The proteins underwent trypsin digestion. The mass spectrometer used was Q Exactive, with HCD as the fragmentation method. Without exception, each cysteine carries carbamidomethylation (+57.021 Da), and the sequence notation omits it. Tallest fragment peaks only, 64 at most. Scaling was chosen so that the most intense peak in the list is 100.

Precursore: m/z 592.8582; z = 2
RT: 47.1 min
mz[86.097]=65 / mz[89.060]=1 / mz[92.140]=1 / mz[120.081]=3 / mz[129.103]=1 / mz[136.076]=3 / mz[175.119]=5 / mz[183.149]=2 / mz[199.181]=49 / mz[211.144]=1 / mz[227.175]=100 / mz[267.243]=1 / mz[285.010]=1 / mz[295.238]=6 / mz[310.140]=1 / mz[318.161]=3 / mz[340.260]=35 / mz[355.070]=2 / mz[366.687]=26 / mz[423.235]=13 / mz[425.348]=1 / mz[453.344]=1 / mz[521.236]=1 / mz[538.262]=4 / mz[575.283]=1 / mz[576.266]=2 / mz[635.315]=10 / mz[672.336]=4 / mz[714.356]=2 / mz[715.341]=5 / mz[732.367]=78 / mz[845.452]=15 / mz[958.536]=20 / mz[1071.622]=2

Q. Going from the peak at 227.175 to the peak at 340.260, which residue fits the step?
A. The gap equals 113.085 and corresponds to leucine or isoleucine (L/I), which has a residue mass of 113.084.

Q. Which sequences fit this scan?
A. ILLLPPDFTR
Estimated confidence: very strong, 99%

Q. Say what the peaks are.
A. 86.097 imm. L/I; 120.081 imm. F; 175.119 y1; 183.149 internal LP-CO; 199.181 a2; 211.144 internal LP; 227.175 b2; 310.140 internal PPD; 318.161 y5²⁺; 340.260 b3; 366.687 y6²⁺; 423.235 y3; 425.348 a4; 453.344 b4; 521.236 y4-NH3; 538.262 y4; 635.315 y5; 714.356 y6-H2O; 715.341 y6-NH3; 732.367 y6; 845.452 y7; 958.536 y8; 1071.622 y9

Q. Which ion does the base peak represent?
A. m/z 227.175 = b2; the first 2 residues (IL), charge 1+.

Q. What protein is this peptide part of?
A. LarA-like N-terminal domain-containing protein (Cst_c25250, L7VRR9, Thermoclostridium stercorarium), residues 56 to 65.

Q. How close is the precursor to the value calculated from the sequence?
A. Calculation gives m/z 592.8555, hence an error of +4.5 ppm.

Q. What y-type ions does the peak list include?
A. y1, y3, y4, y5, y6, y7, y8 and y9.